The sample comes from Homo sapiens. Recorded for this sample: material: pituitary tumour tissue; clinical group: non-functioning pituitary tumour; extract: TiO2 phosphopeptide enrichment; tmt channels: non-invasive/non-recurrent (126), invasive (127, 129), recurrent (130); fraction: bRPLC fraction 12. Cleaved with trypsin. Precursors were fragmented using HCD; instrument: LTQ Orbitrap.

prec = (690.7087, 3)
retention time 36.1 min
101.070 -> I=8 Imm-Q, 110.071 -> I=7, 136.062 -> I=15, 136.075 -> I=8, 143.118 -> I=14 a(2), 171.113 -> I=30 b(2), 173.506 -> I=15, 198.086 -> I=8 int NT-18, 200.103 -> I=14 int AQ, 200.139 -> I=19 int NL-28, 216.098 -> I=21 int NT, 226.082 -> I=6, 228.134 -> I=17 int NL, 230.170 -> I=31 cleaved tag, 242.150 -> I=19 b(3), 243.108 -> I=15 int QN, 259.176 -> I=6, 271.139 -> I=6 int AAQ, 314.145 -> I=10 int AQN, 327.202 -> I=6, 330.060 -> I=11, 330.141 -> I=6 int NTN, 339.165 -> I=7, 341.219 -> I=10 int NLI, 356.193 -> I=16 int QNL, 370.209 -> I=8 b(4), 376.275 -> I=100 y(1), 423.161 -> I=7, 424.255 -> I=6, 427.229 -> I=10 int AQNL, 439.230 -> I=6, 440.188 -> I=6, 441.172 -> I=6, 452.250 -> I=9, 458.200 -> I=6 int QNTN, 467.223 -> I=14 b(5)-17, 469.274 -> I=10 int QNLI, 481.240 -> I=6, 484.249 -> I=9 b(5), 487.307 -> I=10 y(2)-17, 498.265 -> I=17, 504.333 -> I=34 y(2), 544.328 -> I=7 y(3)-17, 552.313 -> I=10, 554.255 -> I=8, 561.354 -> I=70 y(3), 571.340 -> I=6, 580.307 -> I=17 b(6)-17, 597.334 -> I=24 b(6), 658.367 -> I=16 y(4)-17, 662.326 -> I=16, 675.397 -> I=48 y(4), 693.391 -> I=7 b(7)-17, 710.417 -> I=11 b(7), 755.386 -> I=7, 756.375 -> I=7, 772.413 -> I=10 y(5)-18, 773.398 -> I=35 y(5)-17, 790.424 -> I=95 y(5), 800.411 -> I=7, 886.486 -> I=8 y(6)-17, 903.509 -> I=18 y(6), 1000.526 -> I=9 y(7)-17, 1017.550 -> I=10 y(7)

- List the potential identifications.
  VAAQNLIQNTNIDNGQK(tmt)
P(correct): 99%

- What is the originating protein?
  Mediator of RNA polymerase II transcription subunit 29 (MED29, Q9NX70), residues 77 to 93.